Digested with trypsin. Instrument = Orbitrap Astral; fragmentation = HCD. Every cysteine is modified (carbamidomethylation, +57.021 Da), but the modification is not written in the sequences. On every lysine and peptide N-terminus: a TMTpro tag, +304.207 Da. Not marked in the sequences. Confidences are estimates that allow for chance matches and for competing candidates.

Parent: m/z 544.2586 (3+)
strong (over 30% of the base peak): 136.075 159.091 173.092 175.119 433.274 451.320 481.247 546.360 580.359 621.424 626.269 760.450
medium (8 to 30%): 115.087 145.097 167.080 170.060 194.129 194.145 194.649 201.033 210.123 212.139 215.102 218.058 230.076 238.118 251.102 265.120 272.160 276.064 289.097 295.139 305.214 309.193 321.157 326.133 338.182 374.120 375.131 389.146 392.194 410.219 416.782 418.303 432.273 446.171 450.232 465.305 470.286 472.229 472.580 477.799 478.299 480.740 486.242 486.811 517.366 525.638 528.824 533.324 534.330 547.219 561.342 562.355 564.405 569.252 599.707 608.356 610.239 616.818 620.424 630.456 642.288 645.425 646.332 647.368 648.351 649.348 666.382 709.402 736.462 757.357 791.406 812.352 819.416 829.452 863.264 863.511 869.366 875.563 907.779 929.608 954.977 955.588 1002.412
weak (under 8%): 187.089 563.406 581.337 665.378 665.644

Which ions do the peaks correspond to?
175.119 [y(1) +R] | 338.182 [y(2) +Y] | 569.252 [y(4) +CA] | 626.269 [y(5) +G] | 812.352 [y(6) +W] | 869.366 [y(7) +G] | 418.303 [b(1) +I] | 533.324 [b(2) +D] | 648.351 [b(3) +D] | 819.416 [b(5) +NG] | 321.157 [y(2)-NH3] | 392.194 [y(3)-NH3] | 289.097 [internal GCA] | 136.075 [imm Y] | 159.091 [imm W] | 305.214 [whole tag]

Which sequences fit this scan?
IDDNGWGCAYR (confident)

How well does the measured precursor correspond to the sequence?
The calculated value is m/z 544.2583, and the resulting error is +0.6 ppm.